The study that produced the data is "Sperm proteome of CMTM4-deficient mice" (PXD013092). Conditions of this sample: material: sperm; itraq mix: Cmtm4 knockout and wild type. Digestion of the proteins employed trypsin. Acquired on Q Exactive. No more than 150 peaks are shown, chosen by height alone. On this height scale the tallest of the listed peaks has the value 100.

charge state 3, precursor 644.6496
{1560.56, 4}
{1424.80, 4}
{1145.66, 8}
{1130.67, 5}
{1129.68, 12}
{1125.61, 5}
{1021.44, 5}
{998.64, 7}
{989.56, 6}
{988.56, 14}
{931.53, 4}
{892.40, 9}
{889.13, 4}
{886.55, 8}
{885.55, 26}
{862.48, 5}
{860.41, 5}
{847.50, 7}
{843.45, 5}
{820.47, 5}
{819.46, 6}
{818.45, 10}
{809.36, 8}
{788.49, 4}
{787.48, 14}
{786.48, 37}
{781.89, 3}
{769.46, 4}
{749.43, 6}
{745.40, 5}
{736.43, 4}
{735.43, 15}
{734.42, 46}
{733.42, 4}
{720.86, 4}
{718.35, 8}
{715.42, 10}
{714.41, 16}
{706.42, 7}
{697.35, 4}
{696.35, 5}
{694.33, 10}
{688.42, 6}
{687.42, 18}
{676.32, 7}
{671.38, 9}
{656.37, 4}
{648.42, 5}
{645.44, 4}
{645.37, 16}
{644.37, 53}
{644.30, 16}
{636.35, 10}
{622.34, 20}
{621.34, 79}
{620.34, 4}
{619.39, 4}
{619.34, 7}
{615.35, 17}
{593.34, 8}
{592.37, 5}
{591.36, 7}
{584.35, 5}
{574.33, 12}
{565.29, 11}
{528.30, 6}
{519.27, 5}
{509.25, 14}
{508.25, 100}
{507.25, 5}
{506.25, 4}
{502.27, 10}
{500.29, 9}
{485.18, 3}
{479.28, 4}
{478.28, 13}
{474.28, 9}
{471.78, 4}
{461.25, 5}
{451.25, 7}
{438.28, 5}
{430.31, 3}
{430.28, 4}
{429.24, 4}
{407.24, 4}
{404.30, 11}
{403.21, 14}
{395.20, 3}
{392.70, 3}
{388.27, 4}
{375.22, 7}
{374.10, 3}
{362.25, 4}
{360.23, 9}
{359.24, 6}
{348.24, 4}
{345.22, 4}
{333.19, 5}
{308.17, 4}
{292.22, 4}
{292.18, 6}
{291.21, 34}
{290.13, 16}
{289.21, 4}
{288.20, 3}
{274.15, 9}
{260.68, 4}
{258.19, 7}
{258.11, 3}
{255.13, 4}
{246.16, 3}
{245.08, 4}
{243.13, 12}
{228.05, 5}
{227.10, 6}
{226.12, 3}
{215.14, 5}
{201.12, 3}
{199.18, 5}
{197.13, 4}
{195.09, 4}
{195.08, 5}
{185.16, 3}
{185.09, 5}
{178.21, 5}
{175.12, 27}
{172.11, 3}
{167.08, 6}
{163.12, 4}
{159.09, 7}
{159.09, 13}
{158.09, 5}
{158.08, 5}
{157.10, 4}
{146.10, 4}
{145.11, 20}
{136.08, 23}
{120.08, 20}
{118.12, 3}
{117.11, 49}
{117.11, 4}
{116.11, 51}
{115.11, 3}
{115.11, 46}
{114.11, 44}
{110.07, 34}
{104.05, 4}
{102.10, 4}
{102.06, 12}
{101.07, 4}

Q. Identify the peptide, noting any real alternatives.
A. [+144.1021]-FTDLLLEM[+15.9949]DENC[+57.0215]K[+144.1021] - 99%

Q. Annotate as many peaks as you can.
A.
  102.06 immonium E
  104.05 immonium M
  114.11 reporter ion
  115.11 reporter ion
  115.11 reporter ion
  116.11 reporter ion
  117.11 reporter ion
  117.11 reporter ion
  118.12 reporter ion M+1
  120.08 immonium F
  145.11 intact tag
  291.21 y1
  292.18 b1
  292.22 y1 M+1
  375.22 b2-H2O
  451.25 y2
  508.25 b3
  509.25 b3 M+1
  565.29 y3
  593.34 a4
  621.34 b4
  622.34 b4 M+1
  676.32 y4-H2O
  694.33 y4
  706.42 a5
  734.42 b5
  735.43 b5 M+1
  736.43 b5 M+2
  809.36 y5
  847.50 b6
  892.40 y6-CH4SO
  1021.44 y7-CH4SO

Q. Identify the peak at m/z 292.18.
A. That's b1 at m/z 292.18, in other words the first residue (F), charge 1+.

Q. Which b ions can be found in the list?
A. b1, b3, b4, b5 and b6.

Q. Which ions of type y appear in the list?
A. y1, y2, y3, y4 and y5.